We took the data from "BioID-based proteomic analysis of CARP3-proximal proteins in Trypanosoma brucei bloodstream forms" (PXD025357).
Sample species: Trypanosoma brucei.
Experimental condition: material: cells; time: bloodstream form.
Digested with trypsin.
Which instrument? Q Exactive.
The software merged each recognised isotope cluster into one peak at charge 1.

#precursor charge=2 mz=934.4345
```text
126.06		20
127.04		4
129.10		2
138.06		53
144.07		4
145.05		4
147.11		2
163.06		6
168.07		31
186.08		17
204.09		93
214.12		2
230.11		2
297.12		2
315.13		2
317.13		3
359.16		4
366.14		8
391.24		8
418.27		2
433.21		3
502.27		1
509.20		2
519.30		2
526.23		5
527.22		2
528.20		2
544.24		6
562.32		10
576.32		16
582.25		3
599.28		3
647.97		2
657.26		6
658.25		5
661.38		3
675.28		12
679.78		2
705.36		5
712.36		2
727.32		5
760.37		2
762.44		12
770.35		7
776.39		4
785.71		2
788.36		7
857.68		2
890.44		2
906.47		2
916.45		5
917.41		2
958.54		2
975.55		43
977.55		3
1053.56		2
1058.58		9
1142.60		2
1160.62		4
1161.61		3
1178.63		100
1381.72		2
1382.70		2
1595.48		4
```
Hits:
- N(HexNAc2Hex3)VTVGSATVK 0.90
PTMs: an N-glycan of composition HexNAc2Hex3 on N1
Chemical formula: C75H130N14O40
Theoretical neutral mass: 1866.8569 Da
Matched intensity: 65%
Backbone bonds with an ion: 4 of 9
Peaks accounted for: 129.10 = y1-H2O | 138.06 = oxonium HexNAc fragment | 144.07 = oxonium HexNAc fragment | 147.11 = y1 | 168.07 = oxonium HexNAc-2H2O | 186.08 = oxonium HexNAc-H2O | 204.09 = oxonium HexNAc | 214.12 = b2 | 366.14 = oxonium HexHexNAc | 418.27 = y4 | 528.20 = oxonium Hex2HexNAc | 562.32 = y6 | 712.36 = b8-H2O | 762.44 = y8 | 975.55 = Y0 | 1178.63 = Y1 | 1381.72 = Y2